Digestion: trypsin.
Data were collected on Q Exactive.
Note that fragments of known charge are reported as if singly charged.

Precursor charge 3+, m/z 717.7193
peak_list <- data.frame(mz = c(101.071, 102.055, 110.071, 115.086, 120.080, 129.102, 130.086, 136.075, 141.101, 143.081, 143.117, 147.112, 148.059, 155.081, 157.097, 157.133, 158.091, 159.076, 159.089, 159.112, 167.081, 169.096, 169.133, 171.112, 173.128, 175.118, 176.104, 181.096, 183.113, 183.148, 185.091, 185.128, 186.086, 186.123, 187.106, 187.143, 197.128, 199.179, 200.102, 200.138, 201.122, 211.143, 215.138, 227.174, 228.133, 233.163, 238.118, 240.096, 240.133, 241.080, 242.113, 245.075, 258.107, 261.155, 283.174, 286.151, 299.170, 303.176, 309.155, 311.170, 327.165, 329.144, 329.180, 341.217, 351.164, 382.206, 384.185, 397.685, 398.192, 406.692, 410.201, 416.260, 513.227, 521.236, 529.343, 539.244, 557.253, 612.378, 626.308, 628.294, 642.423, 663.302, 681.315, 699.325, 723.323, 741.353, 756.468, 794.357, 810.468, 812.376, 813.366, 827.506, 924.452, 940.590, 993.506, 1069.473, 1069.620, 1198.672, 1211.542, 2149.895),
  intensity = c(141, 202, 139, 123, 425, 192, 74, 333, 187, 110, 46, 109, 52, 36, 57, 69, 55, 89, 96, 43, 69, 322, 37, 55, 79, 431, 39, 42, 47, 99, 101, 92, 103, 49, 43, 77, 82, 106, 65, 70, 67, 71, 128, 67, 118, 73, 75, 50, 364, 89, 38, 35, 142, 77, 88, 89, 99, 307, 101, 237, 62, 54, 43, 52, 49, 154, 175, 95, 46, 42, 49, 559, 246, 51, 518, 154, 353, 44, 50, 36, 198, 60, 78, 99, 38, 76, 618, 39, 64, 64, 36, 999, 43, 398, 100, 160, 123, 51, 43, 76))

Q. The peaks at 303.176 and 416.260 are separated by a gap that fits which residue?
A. The gap amounts to 113.084; the matching residue is leucine or isoleucine (L/I) at residue mass 113.084.

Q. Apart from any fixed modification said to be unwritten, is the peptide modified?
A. No modifications to list.

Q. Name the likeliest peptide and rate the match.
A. AAPAASTEPSAQEIANLLIQR
ID confidence: confident
Also possible: none found

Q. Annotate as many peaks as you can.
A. [(101.071, "imm(Q)"), (102.055, "imm(E)"), (115.086, "a2"), (141.101, "int. AP-28"), (143.081, "b2"), (157.097, "int. PS-28"), (157.133, "int. IA-28"), (158.091, "y1-17"), (159.076, "int. AS"), (167.081, "int. PS-18"), (169.096, "int. AP"), (175.118, "y1"), (185.091, "int. PS"), (185.128, "int. IA"), (186.086, "int. AN"), (199.179, "int. LL-28"), (200.102, "int. AQ"), (200.138, "int. NL-28"), (227.174, "int. LL"), (228.133, "int. NL"), (240.096, "int. QE-18"), (240.133, "b3"), (258.107, "int. QE"), (283.174, "a4"), (286.151, "y2-17"), (299.170, "int. IAN"), (303.176, "y2"), (311.170, "b4"), (327.165, "int. PAAS"), (329.144, "int. AQE"), (341.217, "int. NLL"), (382.206, "b5"), (384.185, "int. PSAQ"), (416.260, "y3"), (513.227, "int. PSAQE"), (529.343, "y4"), (557.253, "int. PAASTE"), (626.308, "int. PSAQEI"), (642.423, "y5"), (681.315, "b8-18"), (699.325, "b8"), (756.468, "y6"), (827.506, "y7"), (940.590, "y8"), (1211.542, "b13")]

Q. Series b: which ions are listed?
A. b2, b3, b4, b5, b8 and b13.

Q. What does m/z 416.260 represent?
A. m/z 416.260, ion y3, the last 3 residues (IQR), charge 1+.

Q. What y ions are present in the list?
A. y1, y2, y3, y4, y5, y6, y7 and y8.

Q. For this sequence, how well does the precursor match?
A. The error is +1.4 ppm relative to the theoretical m/z of 717.7183.